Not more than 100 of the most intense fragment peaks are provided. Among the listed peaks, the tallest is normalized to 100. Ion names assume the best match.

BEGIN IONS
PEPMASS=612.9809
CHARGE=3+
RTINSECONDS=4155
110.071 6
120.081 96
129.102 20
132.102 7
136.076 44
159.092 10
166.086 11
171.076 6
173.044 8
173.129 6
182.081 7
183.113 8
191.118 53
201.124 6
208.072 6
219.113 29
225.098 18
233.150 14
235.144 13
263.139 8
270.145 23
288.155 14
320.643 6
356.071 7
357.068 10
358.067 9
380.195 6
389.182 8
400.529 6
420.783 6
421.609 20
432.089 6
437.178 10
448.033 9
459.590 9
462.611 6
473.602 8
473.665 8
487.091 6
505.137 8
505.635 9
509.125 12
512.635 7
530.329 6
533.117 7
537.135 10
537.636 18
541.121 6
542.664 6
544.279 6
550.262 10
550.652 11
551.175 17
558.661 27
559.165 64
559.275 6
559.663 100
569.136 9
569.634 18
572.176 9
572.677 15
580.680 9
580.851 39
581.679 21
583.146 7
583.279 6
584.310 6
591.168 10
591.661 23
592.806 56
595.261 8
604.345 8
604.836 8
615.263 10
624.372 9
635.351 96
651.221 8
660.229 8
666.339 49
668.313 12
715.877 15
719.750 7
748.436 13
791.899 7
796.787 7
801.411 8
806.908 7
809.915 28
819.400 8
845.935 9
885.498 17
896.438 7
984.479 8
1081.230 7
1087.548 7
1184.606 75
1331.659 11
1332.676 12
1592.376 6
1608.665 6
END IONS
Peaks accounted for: 132.102 = y1 +L | 635.351 = y5 | 748.436 = y6 +I | 885.498 = y7 +H | 1087.548 = y9 +SD | 544.279 = y9 2+ | 1184.606 = y10 +P | 592.806 = y10 2+ | 666.339 = y11 2+ +F | 715.877 = y12 2+ +V | 809.915 = y14 2+ +ST | 219.113 = b2 +FA | 389.182 = b4-H2O | 819.400 = b8-H2O | 191.118 = a2 | 270.145 = internal-STV-H2O | 288.155 = internal-STV | 437.178 = internal-PSDH | 550.262 = internal-PSDHI | 110.071 = imm. H | 120.081 = imm. F | 136.076 = imm. Y
Putative peptide: FASTVFPSDHIPSRYL - 99%
Calculated mass: 1835.9206 Da; Backbone bonds with an ion: 9 of 15

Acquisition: The sample was obtained from Homo sapiens. Sample conditions: extract: HLA-I bound peptides (immunoprecipitation). Protease treatment was omitted before the peptides were measured. The spectra come from Orbitrap Fusion Lumos, and fragmentation was by HCD.